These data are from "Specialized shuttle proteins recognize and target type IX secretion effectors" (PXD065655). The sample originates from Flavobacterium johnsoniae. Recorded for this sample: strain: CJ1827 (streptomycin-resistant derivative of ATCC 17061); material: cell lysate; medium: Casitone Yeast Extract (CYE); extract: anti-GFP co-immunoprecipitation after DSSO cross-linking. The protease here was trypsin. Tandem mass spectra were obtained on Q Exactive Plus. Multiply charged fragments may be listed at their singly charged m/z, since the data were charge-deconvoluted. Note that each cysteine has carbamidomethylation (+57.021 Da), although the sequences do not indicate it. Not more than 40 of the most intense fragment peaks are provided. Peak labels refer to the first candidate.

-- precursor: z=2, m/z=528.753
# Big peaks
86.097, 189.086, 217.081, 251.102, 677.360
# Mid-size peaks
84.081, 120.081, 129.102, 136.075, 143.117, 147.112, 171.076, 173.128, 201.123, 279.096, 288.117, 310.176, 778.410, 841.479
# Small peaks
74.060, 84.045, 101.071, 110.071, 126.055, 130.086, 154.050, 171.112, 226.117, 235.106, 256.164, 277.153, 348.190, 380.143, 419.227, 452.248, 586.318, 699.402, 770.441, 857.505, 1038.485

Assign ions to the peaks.
251.102 = a2; 677.360 = y6; 136.075 = immonium Y; 84.081 = immonium K-NH3; 279.096 = b2; 120.081 = immonium F; 129.102 = y1-H2O; 147.112 = y1; 778.410 = y7; 201.123 = y2-NH3; 130.086 = y1-NH3; 235.106 = int(SF); 452.248 = y4; 380.143 = b3; 348.190 = y3-NH3; 226.117 = int(PQ); 74.060 = immonium T; 84.045 = immonium Q-NH3; 101.071 = immonium Q

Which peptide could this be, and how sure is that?
N(+0.98)YTPQSFAK (fairly confident)

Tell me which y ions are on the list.
y1, y4, y6 and y7.

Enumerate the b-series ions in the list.
b2 and b3.